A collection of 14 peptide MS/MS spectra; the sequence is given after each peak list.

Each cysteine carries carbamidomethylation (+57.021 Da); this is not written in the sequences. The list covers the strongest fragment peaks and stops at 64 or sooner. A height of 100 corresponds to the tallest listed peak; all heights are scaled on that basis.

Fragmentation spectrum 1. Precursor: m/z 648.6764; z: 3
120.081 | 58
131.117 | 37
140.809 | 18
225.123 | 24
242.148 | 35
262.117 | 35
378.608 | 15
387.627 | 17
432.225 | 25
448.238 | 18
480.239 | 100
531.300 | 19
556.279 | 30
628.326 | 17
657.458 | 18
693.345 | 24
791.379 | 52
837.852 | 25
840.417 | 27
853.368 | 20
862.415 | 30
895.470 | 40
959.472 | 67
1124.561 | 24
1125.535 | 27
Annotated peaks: y10++ (480.239), y10 (959.472), immonium F (120.081), y8 (791.379), y10-CH4SO (895.470), internal AAV (242.148), b2 (262.117), y9 (862.415), b4 (432.225), b5 (531.300), y10-CH4SO++ (448.238)
Best hit: FNVAVINVGAPAGGM[Oxidation]NAAVR
Confidence: 90%
Competing matches: nothing close
Explained intensity: 60%
Cleavages seen: 6 of 19
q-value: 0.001
Protein: ATP-dependent 6-phosphofructokinase 1 (pfk-1.1, Q9TZL8)
Residues: 435-454

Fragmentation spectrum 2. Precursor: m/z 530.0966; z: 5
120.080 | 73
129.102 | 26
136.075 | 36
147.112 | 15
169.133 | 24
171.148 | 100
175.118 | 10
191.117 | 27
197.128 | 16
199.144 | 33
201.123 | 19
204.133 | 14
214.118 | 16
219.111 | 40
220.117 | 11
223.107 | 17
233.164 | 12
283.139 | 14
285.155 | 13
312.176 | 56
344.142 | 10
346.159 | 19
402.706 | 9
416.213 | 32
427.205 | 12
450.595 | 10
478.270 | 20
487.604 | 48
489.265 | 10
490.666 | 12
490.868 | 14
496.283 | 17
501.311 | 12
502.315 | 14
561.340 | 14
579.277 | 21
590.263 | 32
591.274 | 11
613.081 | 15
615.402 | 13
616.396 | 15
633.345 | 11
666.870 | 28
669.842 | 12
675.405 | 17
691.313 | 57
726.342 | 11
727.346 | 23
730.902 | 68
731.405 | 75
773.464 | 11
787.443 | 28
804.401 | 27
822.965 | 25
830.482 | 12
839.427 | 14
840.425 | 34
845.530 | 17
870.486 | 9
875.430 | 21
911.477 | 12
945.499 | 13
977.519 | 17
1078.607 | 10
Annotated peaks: a2 (171.148), y5 (691.313), y2 (312.176), immonium Y (136.075), b2 (199.144), y4 (590.263), y6 (804.401), y7 (875.430), y5++ (346.159), internal PEIR (496.283), y3 (427.205), b8-H2O (773.464), y1 (175.118), y6++ (402.706)
Best hit: VVPVNGKPEIRPIMQIALTYDHR
Confidence: 90%
Competing matches: nothing close
Explained intensity: 30%
Cleavages seen: 8 of 22
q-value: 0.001
Protein: Dihydrolipoyllysine-residue succinyltransferase component of 2-oxoglutarate dehydrogenase complex, mitochondrial (dlst-1, O45148)
Residues: 413-435

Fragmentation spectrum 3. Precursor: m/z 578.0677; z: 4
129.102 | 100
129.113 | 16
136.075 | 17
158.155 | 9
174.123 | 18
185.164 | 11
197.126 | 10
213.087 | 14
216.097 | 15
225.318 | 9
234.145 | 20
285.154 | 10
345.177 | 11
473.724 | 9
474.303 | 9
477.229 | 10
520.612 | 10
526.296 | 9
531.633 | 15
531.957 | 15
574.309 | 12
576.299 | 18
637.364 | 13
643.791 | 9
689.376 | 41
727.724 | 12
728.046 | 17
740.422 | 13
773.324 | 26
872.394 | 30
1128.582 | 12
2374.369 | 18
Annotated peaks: y1-H2O (129.102), y6 (689.376), y2 (234.145), y5 (576.299), y19+++ (727.724), y10 (1128.582), y3-H2O (345.177), y4 (477.229)
Best hit: KLEFVHADIKPDNILVNESK
Confidence: 90%
Competing matches: nothing close
Explained intensity: 40%
Cleavages seen: 6 of 19
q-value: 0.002
Protein: Serine/threonine-protein kinase PRP4 homolog (prpf-4, Q19727)
Residues: 575-594

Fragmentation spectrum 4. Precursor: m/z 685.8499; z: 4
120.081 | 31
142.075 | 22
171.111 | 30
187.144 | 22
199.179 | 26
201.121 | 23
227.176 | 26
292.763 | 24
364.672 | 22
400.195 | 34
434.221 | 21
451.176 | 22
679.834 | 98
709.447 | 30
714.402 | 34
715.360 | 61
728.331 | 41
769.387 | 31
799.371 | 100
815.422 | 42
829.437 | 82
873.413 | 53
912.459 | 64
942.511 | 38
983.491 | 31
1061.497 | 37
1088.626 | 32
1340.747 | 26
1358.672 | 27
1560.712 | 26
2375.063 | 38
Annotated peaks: b7 (799.371), y11++ (679.834), b8 (912.459), y12++ (715.360), y14++ (815.422), b6 (728.331), y8 (1061.497), b7++ (400.195), y6 (769.387), b9 (983.491), y11 (1358.672), internal SI (201.121), b6++ (364.672)
Best hit: RPDIMDALAQSIAPSIYEHDDVKR
Confidence: 90%
Competing matches: nothing close
Explained intensity: 51%
Cleavages seen: 9 of 23
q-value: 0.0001
Protein: DNA replication licensing factor mcm-4 (mcm-4, Q95XQ8)
Residues: 414-437

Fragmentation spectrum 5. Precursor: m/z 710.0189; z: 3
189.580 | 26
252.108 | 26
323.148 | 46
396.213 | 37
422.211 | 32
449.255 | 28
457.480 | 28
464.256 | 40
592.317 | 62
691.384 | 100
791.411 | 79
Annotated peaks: b7 (691.384), y7 (791.411), b6 (592.317), b3 (323.148), y4 (464.256), y7++ (396.213), b4 (422.211), b2 (252.108)
Best hit: NHAVIGVLSDDTDPMVSVMK
Confidence: 90%
Competing matches: nothing close
Explained intensity: 84%
Cleavages seen: 7 of 19
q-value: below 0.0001
Protein: Probable 26S proteasome regulatory subunit 4 (rpt-2, O16368)
Residues: 159-178

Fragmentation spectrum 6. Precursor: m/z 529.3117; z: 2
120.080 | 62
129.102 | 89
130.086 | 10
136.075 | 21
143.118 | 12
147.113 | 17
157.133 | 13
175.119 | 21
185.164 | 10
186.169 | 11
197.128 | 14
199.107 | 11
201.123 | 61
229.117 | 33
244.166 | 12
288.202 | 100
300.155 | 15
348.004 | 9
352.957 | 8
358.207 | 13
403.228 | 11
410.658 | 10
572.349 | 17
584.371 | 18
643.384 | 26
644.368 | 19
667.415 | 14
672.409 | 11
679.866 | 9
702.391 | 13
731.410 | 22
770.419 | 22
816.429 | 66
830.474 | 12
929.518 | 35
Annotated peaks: y2 (288.202), y6 (816.429), y7 (929.518), b6 (770.419), y1 (175.119), y5 (702.391), y3 (403.228)
Best hit: KLNLWDLR
Confidence: 99%
Competing matches: nothing close
Explained intensity: 32%
Cleavages seen: 6 of 7
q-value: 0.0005
Protein: Probable histone-binding protein rba-1 (rba-1, P90917)
Residues: 245-252

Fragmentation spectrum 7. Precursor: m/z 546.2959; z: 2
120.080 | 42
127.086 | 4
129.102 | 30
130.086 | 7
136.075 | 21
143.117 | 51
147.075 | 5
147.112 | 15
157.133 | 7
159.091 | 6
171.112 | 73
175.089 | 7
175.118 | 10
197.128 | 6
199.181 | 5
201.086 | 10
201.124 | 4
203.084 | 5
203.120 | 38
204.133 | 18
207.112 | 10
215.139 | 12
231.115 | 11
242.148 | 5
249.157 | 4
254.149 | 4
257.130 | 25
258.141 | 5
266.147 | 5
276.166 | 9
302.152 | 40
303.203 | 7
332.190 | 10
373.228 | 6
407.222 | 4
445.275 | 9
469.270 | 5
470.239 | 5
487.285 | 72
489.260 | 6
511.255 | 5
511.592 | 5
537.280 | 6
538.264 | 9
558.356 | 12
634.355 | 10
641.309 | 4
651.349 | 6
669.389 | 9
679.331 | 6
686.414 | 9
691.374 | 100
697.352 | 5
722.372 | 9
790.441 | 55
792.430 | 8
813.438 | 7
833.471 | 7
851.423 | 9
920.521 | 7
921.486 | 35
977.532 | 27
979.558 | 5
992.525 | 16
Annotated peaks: y7 (691.374), b2 (171.112), y5 (487.285), y8 (790.441), a2 (143.117), immonium F (120.080), b3 (302.152), internal MV-CO (203.120), y9 (921.486), y1-H2O (129.102), y2 (204.133), y10 (992.525), y1 (147.112), internal MV (231.115), y6 (634.355), y1-NH3 (130.086), internal AM-CO (175.089), y3 (303.203), internal AM (203.084), y5-H2O (469.270)
Best hit: VAMVGFPSVGK
Confidence: 90%
Competing matches: nothing close
Explained intensity: 64%
Cleavages seen: 9 of 10
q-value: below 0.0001
Protein: Uncharacterized GTP-binding protein C02F5.3 (C02F5.3, P34280)
Residues: 65-75

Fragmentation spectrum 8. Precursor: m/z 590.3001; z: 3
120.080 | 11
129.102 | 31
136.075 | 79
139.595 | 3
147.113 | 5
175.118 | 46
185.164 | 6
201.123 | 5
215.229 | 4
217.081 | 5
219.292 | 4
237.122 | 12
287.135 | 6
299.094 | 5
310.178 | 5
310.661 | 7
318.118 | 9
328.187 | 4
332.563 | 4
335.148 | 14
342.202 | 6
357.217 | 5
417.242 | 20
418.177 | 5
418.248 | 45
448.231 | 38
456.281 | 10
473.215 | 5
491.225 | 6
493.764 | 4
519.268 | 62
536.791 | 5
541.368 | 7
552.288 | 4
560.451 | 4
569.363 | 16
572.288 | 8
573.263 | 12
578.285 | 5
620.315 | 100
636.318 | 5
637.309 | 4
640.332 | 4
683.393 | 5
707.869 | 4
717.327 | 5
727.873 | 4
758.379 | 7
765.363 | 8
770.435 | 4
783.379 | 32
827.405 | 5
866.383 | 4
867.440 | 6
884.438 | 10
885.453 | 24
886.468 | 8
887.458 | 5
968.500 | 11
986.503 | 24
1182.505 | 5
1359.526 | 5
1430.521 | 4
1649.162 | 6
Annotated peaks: y5 (620.315), immonium Y (136.075), y4 (519.268), y1 (175.118), y3 (448.231), y6 (783.379), b10 (986.503), b9 (885.453), b5 (569.363), y2 (335.148), b10-H2O (968.500), b4 (456.281), y2-NH3 (318.118), y6-H2O (765.363), y5++ (310.661), a5 (541.368), y8-H2O++ (491.225), b7++ (342.202), internal DT (217.081), y11-H2O (1182.505), internal VEV (328.187), b10++ (493.764), b8 (770.435)
Best hit: KVEVIGGSDTYTALCR
Confidence: 99%
Competing matches: nothing close
Explained intensity: 63%
Cleavages seen: 11 of 15
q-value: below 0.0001
Protein: Thymidine kinase (thk-1, G5EEZ5)
Residues: 190-205

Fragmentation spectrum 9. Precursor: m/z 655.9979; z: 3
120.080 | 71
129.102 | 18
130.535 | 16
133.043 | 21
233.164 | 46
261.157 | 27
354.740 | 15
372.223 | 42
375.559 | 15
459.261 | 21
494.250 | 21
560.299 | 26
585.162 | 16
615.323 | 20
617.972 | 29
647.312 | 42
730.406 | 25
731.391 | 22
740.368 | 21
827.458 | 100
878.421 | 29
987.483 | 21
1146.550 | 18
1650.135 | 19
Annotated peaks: y9 (827.458), immonium F (120.080), a2 (233.164), y4 (372.223), b2 (261.157), y6 (560.299), y8 (730.406), immonium C(cam) (133.043), y10 (987.483), y10++ (494.250), y5 (459.261), b6-NH3 (615.323), y1-H2O (129.102)
Best hit: FILNGSSIM[Oxidation]CPGLTSPGAK
Confidence: 90%
Competing matches: nothing close
Explained intensity: 66%
Cleavages seen: 7 of 18
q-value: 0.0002
Protein: PUA domain-containing protein (C11D2.7, Q8MXH7)
Residues: 105-123

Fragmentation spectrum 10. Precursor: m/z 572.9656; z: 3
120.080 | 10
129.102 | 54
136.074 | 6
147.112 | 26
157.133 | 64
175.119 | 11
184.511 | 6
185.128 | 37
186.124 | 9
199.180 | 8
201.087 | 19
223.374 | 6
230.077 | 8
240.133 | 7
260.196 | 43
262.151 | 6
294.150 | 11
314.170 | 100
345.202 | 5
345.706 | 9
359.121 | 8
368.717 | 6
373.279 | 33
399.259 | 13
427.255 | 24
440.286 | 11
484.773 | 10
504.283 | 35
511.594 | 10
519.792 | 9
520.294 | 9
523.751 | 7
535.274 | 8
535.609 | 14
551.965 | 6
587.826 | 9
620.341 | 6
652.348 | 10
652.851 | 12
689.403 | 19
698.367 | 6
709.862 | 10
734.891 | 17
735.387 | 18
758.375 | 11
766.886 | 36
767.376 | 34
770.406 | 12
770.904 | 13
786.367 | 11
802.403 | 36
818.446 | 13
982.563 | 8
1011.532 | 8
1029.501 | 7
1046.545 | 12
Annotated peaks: a2 (157.133), y1-H2O (129.102), b2 (185.128), y13++ (766.886), y14++ (802.403), y4 (504.283), y1 (147.112), y6 (689.403), y7 (818.446), y14-CH4SO++ isotope (770.904), y9 (1046.545), y14-CH4SO++ (770.406), y11++ isotope (652.851), y4-CH4SO (440.286), b7 (786.367), y13-NH3++ (758.375), y2 (294.150), y12++ (709.862), y13+++ (511.594), y11++ (652.348), y10++ (587.826), internal NDE (359.121), y6++ (345.202)
Best hit: LANDEKDLEGKPLM[Oxidation]K
Confidence: 99%
Competing matches: nothing close
Explained intensity: 49%
Cleavages seen: 12 of 14
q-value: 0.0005
Protein: Elongation factor 2 (eef-2, P29691)
Residues: 317-331

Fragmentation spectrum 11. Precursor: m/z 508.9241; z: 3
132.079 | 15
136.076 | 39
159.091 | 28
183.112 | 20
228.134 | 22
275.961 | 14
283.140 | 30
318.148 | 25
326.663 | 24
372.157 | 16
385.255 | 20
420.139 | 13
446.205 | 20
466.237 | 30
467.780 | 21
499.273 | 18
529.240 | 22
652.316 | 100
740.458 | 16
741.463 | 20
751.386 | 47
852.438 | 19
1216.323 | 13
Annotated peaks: y4 (652.316), y5 (751.386), immonium Y (136.076), internal NPA (283.140), y3 (466.237), immonium W (159.091), y4-NH3++ (318.148), y4++ (326.663), b2 (228.134), internal PANY (446.205), y6 (852.438)
Best hit: LNPANYTVWQYR
Confidence: 90%
Competing matches: nothing close
Explained intensity: 65%
Cleavages seen: 5 of 11
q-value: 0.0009
Protein: Protein farnesyltransferase/geranylgeranyltransferase type-1 subunit alpha (fnta-1, O44501)
Residues: 72-83

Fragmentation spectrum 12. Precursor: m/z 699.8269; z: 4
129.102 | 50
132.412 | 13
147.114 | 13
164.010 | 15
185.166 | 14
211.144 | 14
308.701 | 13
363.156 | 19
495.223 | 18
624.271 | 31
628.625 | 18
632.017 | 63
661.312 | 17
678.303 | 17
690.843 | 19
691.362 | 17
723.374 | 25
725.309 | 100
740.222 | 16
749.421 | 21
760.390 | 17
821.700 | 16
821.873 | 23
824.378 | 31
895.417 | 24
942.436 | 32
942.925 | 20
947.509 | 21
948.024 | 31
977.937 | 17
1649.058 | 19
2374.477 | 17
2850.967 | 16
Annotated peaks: y6 (725.309), y1-H2O (129.102), b17-H2O++ (942.436), y5 (624.271), y7 (824.378), b7 (723.374), y8 (895.417), b14++ (821.873), b17-NH3++ (942.925), y6++ (363.156), y4 (495.223), b18-H2O++ (977.937), y6-CH4SO (661.312), y1 (147.114)
Best hit: SKGFGFVCFEKPEEATSAVTEM[Oxidation]NSK
Confidence: 90%
Competing matches: nothing close
Explained intensity: 53%
Cleavages seen: 8 of 24
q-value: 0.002

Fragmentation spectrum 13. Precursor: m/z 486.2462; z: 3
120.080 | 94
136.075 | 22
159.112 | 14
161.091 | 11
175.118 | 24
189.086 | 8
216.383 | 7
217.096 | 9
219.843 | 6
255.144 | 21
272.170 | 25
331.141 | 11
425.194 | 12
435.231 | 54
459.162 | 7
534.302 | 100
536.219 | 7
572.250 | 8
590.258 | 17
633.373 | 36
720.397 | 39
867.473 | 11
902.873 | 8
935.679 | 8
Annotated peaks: y4 (534.302), immonium F (120.080), y3 (435.231), y6 (720.397), y5 (633.373), y2 (272.170), y1 (175.118), immonium Y (136.075), y2-NH3 (255.144), b6 (590.258), y7 (867.473), a2 (161.091), internal CGL (331.141), b2 (189.086), b6-H2O (572.250), b5-H2O (459.162)
Best hit: TSACGLFSVVYPR
Confidence: 99%
Competing matches: nothing close
Explained intensity: 87%
Cleavages seen: 8 of 12
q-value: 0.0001
Protein: Probable serine/threonine-protein phosphatase PP2A regulatory subunit (paa-1, Q09543)
Residues: 147-159

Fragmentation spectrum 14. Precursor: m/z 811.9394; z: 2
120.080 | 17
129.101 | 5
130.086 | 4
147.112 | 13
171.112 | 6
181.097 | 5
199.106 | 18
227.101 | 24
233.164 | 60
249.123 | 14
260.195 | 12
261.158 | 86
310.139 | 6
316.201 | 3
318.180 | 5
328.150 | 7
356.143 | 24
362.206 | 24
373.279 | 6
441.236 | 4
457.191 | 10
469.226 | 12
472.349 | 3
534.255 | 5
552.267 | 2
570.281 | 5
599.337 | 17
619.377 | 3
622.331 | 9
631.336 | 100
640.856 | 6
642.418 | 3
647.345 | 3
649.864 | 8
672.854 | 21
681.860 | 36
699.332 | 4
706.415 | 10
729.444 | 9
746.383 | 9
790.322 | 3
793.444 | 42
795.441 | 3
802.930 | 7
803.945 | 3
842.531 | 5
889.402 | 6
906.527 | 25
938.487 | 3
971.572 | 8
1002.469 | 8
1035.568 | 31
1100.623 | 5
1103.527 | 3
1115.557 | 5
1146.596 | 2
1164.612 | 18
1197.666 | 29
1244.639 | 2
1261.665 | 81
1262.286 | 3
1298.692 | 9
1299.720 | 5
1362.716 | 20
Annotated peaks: y11++ (631.336), b2 (261.158), y11 (1261.665), a2 (233.164), y7 (793.444), y12++ (681.860), y9 (1035.568), y11-CH4SO (1197.666), y8 (906.527), internal PEE (356.143), b3 (362.206), internal PE (227.101), y12-H2O++ (672.854), y12 (1362.716), internal TP (199.106), y10 (1164.612), immonium F (120.080), y11-CH4SO++ (599.337), internal FT (249.123), y1 (147.112), y2 (260.195), internal PEEI (469.226), internal TPEE (457.191), y6 (706.415), y7-CH4SO (729.444), y11-H2O++ (622.331), y13-H2O++ (746.383), y9-CH4SO (971.572), y12-CH4SO++ (649.864), parent-H2O++ (802.930), internal TPE (328.150), y3 (373.279), internal TPE-H2O (310.139), internal TP-CO (171.112), y8-CH4SO (842.531), internal TP-H2O (181.097), y1-H2O (129.101), y1-NH3 (130.086), b6-H2O (699.332), y4 (472.349), y5 (619.377), y6-CH4SO (642.418), y11-NH3 (1244.639), y10-H2O (1146.596)
Best hit: IFTPEEISSM[Oxidation]VLLK
Confidence: 99%
Competing matches: nothing close
Explained intensity: 91%
Cleavages seen: 12 of 13
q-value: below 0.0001
Protein: Heat shock protein hsp-1 (hsp-1, P09446)
Residues: 114-127

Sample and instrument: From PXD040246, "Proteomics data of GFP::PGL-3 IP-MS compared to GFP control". The biological source of the sample is Caenorhabditis elegans. Recorded for this sample: material: embryos; treatment: heat stress (26 °C); extract: GFP-Trap immunoprecipitation. The peptides come from proteins digested with trypsin. Spectra were recorded on Orbitrap Exploris 480 using HCD fragmentation.